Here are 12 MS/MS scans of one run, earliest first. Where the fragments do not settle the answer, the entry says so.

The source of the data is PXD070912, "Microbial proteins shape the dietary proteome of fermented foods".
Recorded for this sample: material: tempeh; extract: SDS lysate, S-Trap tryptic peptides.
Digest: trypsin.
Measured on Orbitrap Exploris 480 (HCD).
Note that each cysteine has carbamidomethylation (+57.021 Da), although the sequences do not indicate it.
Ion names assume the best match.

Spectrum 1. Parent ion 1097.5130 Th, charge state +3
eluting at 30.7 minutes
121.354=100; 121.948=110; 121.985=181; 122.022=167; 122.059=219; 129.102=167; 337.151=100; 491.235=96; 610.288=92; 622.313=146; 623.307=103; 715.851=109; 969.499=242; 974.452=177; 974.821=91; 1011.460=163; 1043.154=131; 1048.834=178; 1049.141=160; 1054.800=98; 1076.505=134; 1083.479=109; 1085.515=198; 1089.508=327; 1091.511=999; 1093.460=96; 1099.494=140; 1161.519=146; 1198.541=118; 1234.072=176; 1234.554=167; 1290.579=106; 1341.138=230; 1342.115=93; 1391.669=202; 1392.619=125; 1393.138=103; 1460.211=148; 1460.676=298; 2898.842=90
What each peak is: 969.50 [y8], 622.31 [y10++ +HH], 1198.54 [y22++], 1234.07 [y23++ +A], 1290.58 [y24++ +I], 1341.14 [y25++ +T], 1391.67 [y26++ +T], 610.29 [b5], 1161.52 [b22++], 129.10 [y1-H2O], 491.24 [b4-H2O], 1091.51 [parent-H2O+++]
Ranked matches:
  ENKHTTIAASTSTTDTSDAN[Deamidated]HHPTTEHEKK - 50%

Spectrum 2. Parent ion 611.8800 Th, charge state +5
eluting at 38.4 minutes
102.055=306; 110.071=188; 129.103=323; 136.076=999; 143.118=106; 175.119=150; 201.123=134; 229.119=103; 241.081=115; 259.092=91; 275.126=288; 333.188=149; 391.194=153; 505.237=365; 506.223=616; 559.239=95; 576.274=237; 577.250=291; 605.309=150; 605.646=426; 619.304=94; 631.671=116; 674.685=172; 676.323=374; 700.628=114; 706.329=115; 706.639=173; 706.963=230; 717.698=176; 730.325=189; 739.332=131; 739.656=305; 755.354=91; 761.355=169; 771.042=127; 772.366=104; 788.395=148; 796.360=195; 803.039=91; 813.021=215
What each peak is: 175.12 [y1 +R], 391.19 [y3 +TD], 506.22 [y4 +D], 619.30 [y5 +I], 676.32 [y6 +G], 803.04 [y21+++], 275.13 [b2 +HH], 739.33 [b21+++], 110.07 [imm. H], 136.08 [imm. Y]
Ranked matches:
  HHGTTGGYNDDTNRHHGTTGVYGIDTDR selected as M+1 - 85%

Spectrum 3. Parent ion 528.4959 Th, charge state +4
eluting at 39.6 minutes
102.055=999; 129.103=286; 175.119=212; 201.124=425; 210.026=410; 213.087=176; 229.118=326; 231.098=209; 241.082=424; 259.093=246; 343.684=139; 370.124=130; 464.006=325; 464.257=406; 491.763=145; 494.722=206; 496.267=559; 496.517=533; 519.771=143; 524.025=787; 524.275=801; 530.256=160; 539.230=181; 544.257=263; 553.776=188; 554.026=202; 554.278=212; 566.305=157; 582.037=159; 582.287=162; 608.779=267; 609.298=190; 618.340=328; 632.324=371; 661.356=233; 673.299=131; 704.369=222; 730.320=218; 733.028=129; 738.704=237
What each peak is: 539.23 [y4], 494.72 [b9++], 544.26 [b10++ +V], 608.78 [b11++ +E], 673.30 [b12++ +E], 730.32 [b13++ +N], 129.10 [y1-H2O], 102.06 [imm. E]
Ranked matches:
  GRGCQTRN[Deamidated]GVEENICTMK - 80%
  GRGCQ[Deamidated]TRNGVEENICTMK - 5%
Same sequence; the site is what is uncertain.

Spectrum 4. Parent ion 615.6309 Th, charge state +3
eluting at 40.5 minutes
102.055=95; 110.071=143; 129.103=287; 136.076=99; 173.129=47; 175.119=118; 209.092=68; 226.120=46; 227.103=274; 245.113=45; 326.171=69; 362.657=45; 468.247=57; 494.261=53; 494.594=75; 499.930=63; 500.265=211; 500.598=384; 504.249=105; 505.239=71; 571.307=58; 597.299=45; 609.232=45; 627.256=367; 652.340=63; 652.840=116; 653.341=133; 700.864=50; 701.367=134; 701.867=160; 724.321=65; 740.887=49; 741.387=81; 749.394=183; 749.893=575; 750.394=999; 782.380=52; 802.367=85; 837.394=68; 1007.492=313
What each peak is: 782.38 [y7], 1007.49 [y9 +PQ], 504.25 [y9++], 627.26 [b5], 362.66 [b6++ +P], 837.39 [b7 +L], 129.10 [y1-H2O], 102.06 [a1], 110.07 [imm. H]
Ranked matches:
  EHVM[Oxidation]NPLPQATNPDHK selected as M+1 - 50%

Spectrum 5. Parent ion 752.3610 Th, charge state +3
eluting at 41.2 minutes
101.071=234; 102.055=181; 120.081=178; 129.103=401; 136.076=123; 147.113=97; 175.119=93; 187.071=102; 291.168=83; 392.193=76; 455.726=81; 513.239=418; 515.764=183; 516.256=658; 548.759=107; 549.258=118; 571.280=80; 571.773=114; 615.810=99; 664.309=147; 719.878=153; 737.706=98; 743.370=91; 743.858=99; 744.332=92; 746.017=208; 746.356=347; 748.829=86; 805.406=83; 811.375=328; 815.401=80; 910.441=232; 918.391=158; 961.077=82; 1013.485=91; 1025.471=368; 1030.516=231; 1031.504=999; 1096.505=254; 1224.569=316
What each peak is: 147.11 [y1 +K], 291.17 [y3 +GS], 549.26 [y5 +EE], 805.41 [y7 +QK], 1031.50 [y9 +PQ[Deamidated]], 516.26 [y9++], 615.81 [y11++ +AQ], 664.31 [b5], 811.38 [b6 +F], 910.44 [b7 +V], 455.73 [b7++], 1025.47 [b8 +D], 513.24 [b8++], 1096.51 [b9 +A], 548.76 [b9++], 1224.57 [b10 +Q], 129.10 [y1-H2O], 1013.49 [y9-H2O], 571.28 [y10-H2O++], 571.77 [y10-NH3++], 101.07 [a1], 746.36 [parent-H2O+++], 187.07 [int(DA)], 102.06 [imm. E], 120.08 [imm. F], 136.08 [imm. Y]
Ranked matches:
  QRESYFVDAQPQ[Deamidated]QKEEGSK - 80%
  QRESYFVDAQPQQKEEGSK selected as M+1 - 10%
  QRESYFVDAQPQQ[Deamidated]KEEGSK - 5%

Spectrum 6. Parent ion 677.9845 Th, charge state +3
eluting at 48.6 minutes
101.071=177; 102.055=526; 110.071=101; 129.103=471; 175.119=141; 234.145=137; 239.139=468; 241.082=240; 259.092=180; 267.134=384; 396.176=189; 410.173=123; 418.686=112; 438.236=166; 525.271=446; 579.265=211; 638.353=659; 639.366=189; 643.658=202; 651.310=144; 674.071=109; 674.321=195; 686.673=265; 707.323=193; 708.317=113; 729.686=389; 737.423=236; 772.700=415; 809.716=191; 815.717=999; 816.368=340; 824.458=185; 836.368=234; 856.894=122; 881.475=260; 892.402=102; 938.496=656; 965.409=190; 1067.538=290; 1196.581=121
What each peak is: 234.15 [y2 +SK], 438.24 [y4 +GF], 525.27 [y5 +S], 638.35 [y6 +L], 737.42 [y7 +V], 824.46 [y8 +S], 881.48 [y9 +G], 938.50 [y10 +G], 1067.54 [y11 +E], 1196.58 [y12 +E], 579.27 [b5], 707.32 [b6 +Q], 836.37 [b7 +E], 418.69 [b7++], 965.41 [b8 +E], 129.10 [y1-H2O], 410.17 [b7-NH3++], 101.07 [imm. Q], 102.06 [imm. E], 110.07 [imm. H]
Ranked matches:
  GQHQQQEEEGGSVLSGFSK - 99%

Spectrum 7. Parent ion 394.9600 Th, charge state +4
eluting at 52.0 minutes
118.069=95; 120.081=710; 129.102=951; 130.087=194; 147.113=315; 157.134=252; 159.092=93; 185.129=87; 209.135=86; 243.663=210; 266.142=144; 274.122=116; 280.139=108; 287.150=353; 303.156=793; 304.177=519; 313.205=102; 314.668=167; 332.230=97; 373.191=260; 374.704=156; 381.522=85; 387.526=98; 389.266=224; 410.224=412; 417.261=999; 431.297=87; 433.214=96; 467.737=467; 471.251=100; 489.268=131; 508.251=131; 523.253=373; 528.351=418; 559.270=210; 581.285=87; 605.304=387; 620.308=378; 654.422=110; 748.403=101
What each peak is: 147.11 [y1 +K], 489.27 [y4 +DQV], 620.31 [y5 +M], 748.40 [y6 +K], 374.70 [y6++], 410.22 [y7++ +A], 467.74 [y8++ +N[Deamidated]], 387.53 [y10+++ +PE], 304.18 [b2 +FR], 417.26 [b3 +L], 209.14 [b3++], 129.10 [y1-H2O], 130.09 [y1-NH3], 523.25 [y9-H2O++], 287.15 [b2-NH3], 389.27 [a3], 120.08 [imm. F]
Ranked matches:
  FRLPEN[Deamidated]AKMDQVK - 99%

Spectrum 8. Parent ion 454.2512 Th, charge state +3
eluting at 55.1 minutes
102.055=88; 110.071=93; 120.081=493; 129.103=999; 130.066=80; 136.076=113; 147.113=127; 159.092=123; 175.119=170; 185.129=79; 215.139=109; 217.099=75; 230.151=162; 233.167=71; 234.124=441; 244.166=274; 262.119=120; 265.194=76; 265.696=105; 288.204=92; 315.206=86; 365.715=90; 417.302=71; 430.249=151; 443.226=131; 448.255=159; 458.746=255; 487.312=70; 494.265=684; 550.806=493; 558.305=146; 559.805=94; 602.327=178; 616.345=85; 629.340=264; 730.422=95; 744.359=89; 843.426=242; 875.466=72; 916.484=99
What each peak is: 175.12 [y1 +R], 616.35 [y6], 494.27 [y11++], 215.14 [b2 +TL]
Ranked matches:
  TLASSAAAAATATPR selected as M+1 - 50%

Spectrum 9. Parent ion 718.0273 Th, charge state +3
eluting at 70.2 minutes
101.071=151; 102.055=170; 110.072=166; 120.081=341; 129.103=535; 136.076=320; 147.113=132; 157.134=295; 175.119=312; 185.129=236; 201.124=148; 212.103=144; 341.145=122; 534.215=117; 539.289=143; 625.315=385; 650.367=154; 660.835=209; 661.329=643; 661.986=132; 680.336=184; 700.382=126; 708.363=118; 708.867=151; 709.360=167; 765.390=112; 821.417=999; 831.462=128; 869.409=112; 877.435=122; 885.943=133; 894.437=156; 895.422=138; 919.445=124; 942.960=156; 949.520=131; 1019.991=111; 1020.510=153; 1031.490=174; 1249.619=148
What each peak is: 175.12 [y1 +R], 650.37 [y6], 765.39 [y7 +N[Deamidated]], 894.44 [y8 +E], 1031.49 [y9 +H], 821.42 [y15++], 885.94 [y16++ +E], 942.96 [y17++ +N], 661.33 [y18+++ +P], 1019.99 [y19++ +G], 680.34 [y19+++], 877.44 [y16-NH3++], 919.45 [b9-H2O], 341.15 [int(PNE)], 102.06 [imm. E], 110.07 [imm. H], 136.08 [imm. Y]
Ranked matches:
  IGPNEPSELAIHEN[Deamidated]AYGLAR - 90%

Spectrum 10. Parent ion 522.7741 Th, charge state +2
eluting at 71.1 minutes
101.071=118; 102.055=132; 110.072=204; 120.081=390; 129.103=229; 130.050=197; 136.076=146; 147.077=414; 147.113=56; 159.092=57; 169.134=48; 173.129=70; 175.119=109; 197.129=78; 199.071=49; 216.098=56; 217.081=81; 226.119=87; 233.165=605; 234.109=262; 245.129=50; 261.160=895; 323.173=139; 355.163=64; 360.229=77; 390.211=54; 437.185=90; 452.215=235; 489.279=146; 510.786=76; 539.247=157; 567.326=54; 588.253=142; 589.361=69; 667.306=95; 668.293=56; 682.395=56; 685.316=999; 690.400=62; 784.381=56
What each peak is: 147.08 [y1 +Q], 234.11 [y2 +S], 685.32 [y6], 784.38 [y7 +V], 261.16 [b2 +FL], 360.23 [b3 +V], 682.40 [b6 +PPQ], 130.05 [y1-NH3], 216.10 [y2-H2O], 217.08 [y2-NH3], 667.31 [y6-H2O], 668.29 [y6-NH3], 233.17 [a2], 169.13 [int(VP-CO)], 197.13 [int(VP)], 226.12 [int(PQ)], 323.17 [int(PPQ)], 355.16 [int(PQE)], 452.22 [int(PPQE)], 539.25 [int(PPQES)], 101.07 [imm. Q], 102.06 [imm. E], 120.08 [imm. F]
Ranked matches:
  FLVPPQESQ - 99%

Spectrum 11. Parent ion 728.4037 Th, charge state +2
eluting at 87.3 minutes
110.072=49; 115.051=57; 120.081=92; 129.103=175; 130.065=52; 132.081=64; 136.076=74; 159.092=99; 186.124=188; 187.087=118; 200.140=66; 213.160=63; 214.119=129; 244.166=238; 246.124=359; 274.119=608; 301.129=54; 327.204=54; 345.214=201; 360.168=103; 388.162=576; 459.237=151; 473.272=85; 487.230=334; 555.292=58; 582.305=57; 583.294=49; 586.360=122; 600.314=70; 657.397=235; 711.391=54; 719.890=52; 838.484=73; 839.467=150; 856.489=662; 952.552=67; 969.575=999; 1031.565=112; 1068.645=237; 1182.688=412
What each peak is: 244.17 [y2 +PK], 345.21 [y3 +T], 473.27 [y4 +Q], 586.36 [y5 +L], 657.40 [y6 +A], 856.49 [y8 +QA], 969.58 [y9 +L], 1068.65 [y10 +V], 1182.69 [y11 +N], 274.12 [b2 +SW], 388.16 [b3 +N], 487.23 [b4 +V], 600.31 [b5 +L], 129.10 [y1-H2O], 327.20 [y3-H2O], 838.48 [y8-H2O], 839.47 [y8-NH3], 952.55 [y9-NH3], 582.31 [b5-H2O], 583.29 [b5-NH3], 246.12 [a2], 360.17 [a3], 459.24 [a4], 719.89 [parent-NH3++], 186.12 [int(NV-CO)], 213.16 [int(VL)], 214.12 [int(NV)], 301.13 [int(WN)], 159.09 [imm. W]
Ranked matches:
  SWNVLQAALQTPK - 99%

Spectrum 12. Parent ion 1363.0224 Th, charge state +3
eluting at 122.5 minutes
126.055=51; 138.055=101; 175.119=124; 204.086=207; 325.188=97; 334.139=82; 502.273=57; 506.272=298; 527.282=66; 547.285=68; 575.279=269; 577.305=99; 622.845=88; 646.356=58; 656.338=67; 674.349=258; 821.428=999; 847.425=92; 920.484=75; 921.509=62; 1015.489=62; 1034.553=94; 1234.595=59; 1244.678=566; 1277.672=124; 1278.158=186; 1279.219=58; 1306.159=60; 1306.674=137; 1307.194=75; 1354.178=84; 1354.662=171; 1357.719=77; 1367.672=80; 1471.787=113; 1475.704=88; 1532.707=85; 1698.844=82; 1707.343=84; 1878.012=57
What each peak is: 175.12 [y1 +R], 506.27 [y4 +PFS], 577.31 [y5 +A], 821.43 [y7 +PF], 920.48 [y8 +V], 1034.55 [y9 +N], 1244.68 [y11 +PL], 622.85 [y11++], 1471.79 [y13 +NL], 1278.16 [y24++], 1306.67 [y25++ +G], 1707.34 [y32++], 334.14 [b3 +AFD], 575.28 [b6 +IGA], 674.35 [b7 +V], 1475.70 [b14], 1532.71 [b15 +G], 1698.84 [y32-NH3++], 656.34 [b7-H2O], 1015.49 [b10-NH3], 547.29 [a6], 646.36 [a7], 325.19 [int(NLP)]
Ranked matches:
  AFDIGAVPFNAEGWGPPDSTITGSN[Deamidated]INLPLNVPFAPFSR - 60%
  AFDIGAVPFNAEGWGPPDSTITGSNINLPLNVPFAPFSR selected as M+1 - 10%
  AFDIGAVPFNAEGWGPPDSTITGSNIN[Deamidated]LPLNVPFAPFSR - 5%